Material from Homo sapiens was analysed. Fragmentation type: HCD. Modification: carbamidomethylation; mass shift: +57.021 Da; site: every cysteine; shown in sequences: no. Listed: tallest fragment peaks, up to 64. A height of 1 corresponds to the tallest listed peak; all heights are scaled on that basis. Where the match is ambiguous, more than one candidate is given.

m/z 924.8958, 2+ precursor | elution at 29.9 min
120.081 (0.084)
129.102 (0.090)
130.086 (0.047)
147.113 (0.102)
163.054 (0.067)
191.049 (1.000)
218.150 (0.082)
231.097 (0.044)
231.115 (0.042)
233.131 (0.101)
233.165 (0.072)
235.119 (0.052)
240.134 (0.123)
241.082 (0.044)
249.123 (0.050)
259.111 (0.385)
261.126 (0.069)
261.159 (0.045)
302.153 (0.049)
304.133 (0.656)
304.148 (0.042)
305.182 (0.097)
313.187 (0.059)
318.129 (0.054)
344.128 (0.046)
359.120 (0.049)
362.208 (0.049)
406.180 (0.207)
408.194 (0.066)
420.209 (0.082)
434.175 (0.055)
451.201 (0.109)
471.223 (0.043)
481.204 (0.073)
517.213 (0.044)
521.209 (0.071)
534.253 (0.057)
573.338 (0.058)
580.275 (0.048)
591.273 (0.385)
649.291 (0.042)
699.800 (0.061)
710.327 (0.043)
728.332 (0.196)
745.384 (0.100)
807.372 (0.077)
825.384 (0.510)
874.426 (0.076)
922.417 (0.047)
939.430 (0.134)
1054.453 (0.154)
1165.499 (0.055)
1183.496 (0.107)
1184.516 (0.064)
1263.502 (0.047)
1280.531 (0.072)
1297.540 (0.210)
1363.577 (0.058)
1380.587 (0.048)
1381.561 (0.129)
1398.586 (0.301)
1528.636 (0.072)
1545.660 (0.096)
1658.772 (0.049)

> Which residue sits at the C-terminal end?
K (lysine).

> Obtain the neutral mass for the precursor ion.
A neutral mass of 1847.777 Da follows from (m/z − 1.00728) × 2.

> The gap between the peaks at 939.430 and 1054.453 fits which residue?
Delta = 115.023; match: aspartate (D) (residue mass 115.027).

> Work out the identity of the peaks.
147.11 y1
218.15 y2
305.18 y3
420.21 y4
534.25 y5
591.27 y6
728.33 y7
825.38 y8
939.43 y9
1054.45 y10
1183.50 y11
1297.54 y12
1398.59 y13
699.80 y13++
1545.66 y14
191.05 b1
304.13 b2
451.20 b3
129.10 y1-H2O
130.09 y1-NH3
710.33 y7-H2O
807.37 y8-H2O
1380.59 y13-H2O
1381.56 y13-NH3
1528.64 y14-NH3
240.13 b2-CH4SO
163.05 a1
233.17 LF-CO internal
235.12 PH internal
249.12 FT internal
261.16 LF internal
359.12 NED internal
362.21 LFT internal
521.21 PHGND internal
120.08 imm(F)

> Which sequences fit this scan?
[Carbamyl]-M[Oxidation]LFTNEDNPHGNDSAK
Match confidence: 99%
Next best: n/a

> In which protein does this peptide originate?
X-ray repair cross-complementing protein 6 (XRCC6, P12956), residues 167 to 182.

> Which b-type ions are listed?
b1, b2 and b3.